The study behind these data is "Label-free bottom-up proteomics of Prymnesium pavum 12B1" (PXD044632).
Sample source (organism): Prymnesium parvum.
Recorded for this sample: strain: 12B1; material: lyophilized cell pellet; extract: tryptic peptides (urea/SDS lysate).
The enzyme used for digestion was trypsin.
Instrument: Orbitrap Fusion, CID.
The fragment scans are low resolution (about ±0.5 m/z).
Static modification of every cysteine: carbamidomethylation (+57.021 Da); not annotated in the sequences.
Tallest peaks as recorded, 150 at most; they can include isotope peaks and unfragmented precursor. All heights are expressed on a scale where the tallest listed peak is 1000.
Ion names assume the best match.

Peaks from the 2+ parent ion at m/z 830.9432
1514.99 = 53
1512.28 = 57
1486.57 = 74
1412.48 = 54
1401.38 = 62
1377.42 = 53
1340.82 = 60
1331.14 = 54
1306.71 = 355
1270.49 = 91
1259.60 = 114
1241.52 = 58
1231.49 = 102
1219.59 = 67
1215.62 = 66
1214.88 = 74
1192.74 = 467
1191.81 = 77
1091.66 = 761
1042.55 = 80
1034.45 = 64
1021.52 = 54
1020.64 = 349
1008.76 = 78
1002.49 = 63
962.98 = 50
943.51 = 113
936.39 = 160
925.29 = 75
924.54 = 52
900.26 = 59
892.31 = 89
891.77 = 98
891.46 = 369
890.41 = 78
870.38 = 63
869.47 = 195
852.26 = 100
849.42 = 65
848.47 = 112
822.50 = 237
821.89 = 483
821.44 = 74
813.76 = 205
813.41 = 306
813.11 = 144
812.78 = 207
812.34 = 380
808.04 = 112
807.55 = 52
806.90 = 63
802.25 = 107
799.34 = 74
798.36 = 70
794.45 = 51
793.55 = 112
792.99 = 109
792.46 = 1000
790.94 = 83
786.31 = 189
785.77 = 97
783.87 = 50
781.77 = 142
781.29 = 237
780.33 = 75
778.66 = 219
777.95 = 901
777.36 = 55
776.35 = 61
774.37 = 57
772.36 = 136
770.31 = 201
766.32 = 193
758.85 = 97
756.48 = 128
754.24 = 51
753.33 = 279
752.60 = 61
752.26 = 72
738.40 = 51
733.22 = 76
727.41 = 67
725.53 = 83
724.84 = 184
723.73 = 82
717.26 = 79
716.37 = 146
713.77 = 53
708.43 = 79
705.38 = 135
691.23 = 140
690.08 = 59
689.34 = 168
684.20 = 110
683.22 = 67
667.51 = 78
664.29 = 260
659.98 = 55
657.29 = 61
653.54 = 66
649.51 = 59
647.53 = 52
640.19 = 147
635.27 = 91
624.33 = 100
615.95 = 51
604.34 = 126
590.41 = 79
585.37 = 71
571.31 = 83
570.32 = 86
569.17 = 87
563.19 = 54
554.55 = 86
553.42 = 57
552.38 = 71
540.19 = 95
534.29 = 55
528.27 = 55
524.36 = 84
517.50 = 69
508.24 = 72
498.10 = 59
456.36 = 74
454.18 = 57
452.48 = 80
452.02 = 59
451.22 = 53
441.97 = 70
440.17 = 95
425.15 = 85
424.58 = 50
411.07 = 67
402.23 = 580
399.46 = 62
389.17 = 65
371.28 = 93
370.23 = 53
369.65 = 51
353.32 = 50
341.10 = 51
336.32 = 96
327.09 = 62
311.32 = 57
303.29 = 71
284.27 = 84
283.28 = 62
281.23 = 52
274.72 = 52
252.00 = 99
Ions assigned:
mz,ion
284.27,b3
303.29,y2
402.23,y3
451.22,b5-H2O
452.48,b5-NH3
517.50,y4
552.38,b6-H2O
604.34,y5
624.33,b7-NH3
689.34,y13++
705.38,y6
724.84,y14++
753.33,b8-NH3
754.24,b8-NH3 isotope
770.31,b8
781.77,y15++
792.46,y7
821.89,parent-H2O++
869.47,b9
870.38,b9 isotope
891.46,y8
1002.49,y9-H2O
1020.64,y9
1021.52,y9 isotope
1091.66,y10
1192.74,y11
1259.60,b13
1306.71,y12
1340.82,b14-H2O
1514.99,b15
Proposed sequence: VLAANTAEVSTSDVRK (prob. 99%)
Modifications: none; Chemical formula: C69H121N21O26; Intensity explained: 37%; Order taken from the database: none